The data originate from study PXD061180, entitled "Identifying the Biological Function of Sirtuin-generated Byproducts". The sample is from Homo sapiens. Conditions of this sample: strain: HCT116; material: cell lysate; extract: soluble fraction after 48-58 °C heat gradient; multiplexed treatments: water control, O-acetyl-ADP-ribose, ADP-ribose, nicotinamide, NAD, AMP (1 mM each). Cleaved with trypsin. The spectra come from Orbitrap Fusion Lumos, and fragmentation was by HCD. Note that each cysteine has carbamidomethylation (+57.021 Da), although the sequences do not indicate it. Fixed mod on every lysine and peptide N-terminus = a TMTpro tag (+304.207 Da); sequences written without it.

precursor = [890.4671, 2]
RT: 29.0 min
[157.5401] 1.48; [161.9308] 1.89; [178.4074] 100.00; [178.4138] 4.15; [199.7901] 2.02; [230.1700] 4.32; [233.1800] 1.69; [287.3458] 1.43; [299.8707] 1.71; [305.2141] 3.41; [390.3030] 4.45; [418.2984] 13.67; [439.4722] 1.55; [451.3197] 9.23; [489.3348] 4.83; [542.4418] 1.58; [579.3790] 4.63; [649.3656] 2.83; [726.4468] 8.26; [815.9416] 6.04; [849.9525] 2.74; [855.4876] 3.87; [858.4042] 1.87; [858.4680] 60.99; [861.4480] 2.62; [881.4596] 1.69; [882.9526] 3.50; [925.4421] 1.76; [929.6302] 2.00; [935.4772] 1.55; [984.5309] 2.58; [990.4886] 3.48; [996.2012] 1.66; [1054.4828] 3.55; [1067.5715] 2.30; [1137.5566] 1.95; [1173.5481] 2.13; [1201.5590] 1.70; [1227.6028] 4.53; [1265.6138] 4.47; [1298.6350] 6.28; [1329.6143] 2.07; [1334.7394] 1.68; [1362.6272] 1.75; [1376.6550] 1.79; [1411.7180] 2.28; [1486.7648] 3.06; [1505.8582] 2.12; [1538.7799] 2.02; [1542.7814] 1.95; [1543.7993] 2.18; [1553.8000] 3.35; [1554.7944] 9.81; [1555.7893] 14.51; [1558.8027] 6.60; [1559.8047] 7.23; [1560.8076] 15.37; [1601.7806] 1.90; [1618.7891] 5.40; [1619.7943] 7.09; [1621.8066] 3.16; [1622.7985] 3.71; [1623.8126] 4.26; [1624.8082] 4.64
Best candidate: LACM[Oxidation]EEFQK (99%)
Calculated mass: 1778.9192 Da | Explained intensity: 39% | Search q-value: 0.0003 | Protein match: Cytoskeleton-associated protein 5 (CKAP5, Q14008) | Protein's organism: Homo sapiens | Measured neutral mass: 1778.920 Da | Order not fixed by the main ion series: none
Assigned peaks: whole tag = 305.2141 | a1 = 390.3030 | b1 = 418.2984 | y1 = 451.3197 | b2 = 489.3348 | y2 = 579.3790 | b3 = 649.3656 | y3 = 726.4468 | y4 = 855.4876 | p-CH4SO++ = 858.4680 | b5-CH4SO = 861.4480 | p-H2O++ = 881.4596 | b5 = 925.4421 | y5 = 984.5309 | b6-CH4SO = 990.4886 | b6 = 1054.4828 | y6-CH4SO = 1067.5715 | b7-CH4SO = 1137.5566 | b7 = 1201.5590 | y7-CH4SO = 1227.6028 | b8-CH4SO = 1265.6138 | y8-CH4SO = 1298.6350 | b8 = 1329.6143 | y8 = 1362.6272